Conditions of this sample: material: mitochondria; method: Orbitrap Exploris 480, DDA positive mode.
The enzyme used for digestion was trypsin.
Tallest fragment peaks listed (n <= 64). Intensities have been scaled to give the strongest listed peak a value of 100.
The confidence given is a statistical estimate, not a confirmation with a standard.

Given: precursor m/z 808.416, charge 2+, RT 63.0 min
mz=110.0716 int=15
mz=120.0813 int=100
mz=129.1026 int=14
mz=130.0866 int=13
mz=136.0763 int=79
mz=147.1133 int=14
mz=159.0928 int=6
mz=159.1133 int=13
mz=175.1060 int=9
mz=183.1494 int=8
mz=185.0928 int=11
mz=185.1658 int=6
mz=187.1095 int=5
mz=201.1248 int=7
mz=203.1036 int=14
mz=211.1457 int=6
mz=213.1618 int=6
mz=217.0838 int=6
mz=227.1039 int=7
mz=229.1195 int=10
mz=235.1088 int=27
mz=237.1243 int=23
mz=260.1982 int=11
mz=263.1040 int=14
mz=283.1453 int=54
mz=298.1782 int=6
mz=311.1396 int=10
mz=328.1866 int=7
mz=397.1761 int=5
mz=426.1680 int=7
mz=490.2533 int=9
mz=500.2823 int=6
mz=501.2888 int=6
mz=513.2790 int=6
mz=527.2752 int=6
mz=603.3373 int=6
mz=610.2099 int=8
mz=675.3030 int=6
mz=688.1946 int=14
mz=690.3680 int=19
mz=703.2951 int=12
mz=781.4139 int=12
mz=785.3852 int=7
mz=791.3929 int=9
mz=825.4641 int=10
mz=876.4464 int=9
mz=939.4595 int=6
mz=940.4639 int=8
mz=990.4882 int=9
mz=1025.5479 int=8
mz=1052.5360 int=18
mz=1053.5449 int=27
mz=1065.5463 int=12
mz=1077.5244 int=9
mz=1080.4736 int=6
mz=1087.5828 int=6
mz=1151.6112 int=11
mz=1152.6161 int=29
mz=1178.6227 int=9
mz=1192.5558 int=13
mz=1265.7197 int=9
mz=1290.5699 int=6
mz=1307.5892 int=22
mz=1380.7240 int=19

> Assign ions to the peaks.
immonium H at 110.07 | immonium F at 120.08 | a2 at 175.11 | b2-18 at 185.09 | b2 at 203.10 | y2 at 237.12 | b3-18 at 298.18 | int. VID at 328.19 | b5 at 490.25 | y10^2+ at 513.28 | b14^2+ at 690.37 | b8 at 785.39 | b10 at 939.46 | y10 at 1025.55 | b11 at 1052.54 | b12 at 1151.61

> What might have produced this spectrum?
TTLSSTHGPGIVIDFA
Chance of being right: 0.99
Other possibilities: none in contention

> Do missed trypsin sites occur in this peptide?
Missed cleavages: none.

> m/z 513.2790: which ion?
Assignment for m/z 513.2790: y10^2+, i.e. the last 10 residues (HGPGIVIDFA), charge 2+.

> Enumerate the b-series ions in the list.
b2, b5, b8, b10, b11, b12 and b14.